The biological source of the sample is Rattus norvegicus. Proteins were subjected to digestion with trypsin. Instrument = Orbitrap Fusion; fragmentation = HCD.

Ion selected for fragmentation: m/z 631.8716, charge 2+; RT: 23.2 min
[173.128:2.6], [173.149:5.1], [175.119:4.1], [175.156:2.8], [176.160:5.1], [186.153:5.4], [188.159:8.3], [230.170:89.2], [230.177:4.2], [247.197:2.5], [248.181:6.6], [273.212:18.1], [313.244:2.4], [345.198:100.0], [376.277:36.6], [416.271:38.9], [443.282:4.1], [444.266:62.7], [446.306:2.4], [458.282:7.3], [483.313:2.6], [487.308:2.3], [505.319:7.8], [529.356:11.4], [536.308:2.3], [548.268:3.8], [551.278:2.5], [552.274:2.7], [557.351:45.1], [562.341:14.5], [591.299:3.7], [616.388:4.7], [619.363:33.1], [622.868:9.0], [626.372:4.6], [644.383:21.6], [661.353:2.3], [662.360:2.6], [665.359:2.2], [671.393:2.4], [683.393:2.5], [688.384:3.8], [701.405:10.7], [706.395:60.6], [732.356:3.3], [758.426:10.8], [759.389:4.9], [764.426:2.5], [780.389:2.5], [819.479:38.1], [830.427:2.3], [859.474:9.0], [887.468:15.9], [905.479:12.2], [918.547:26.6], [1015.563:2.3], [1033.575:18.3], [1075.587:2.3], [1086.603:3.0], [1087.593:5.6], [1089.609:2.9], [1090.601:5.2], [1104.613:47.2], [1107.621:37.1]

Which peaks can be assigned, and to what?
{"230.170": "cleaved tag", "345.198": "b1", "376.277": "y1", "416.271": "a2", "444.266": "b2", "487.308": "y2-H2O", "505.319": "y2", "529.356": "a3", "557.351": "b3", "562.341": "y3", "616.388": "a4", "619.363": "y4", "622.868": "prec-H2O++", "626.372": "b4-H2O", "644.383": "b4", "683.393": "b5-H2O", "688.384": "y5-H2O", "701.405": "b5", "706.395": "y5", "758.426": "b6", "819.479": "y6", "859.474": "a7", "887.468": "b7", "918.547": "y7"}

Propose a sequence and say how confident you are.
[+229.1629]-DVLSGGEK[+229.1629]
Match probability: 0.99
Not ruled out: nothing close

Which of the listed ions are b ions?
b1, b2, b3, b4, b5, b6 and b7.

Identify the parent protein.
ATP-binding cassette sub-family D member 1 (Abcd1, D3ZHR2), residues 604 to 611 (other genes whose proteins hold it: 2).

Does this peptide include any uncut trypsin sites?
None were missed.

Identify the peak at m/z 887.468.
The m/z 887.468 peak is b7, meaning the first 7 residues (DVLSGGE), charge 1+.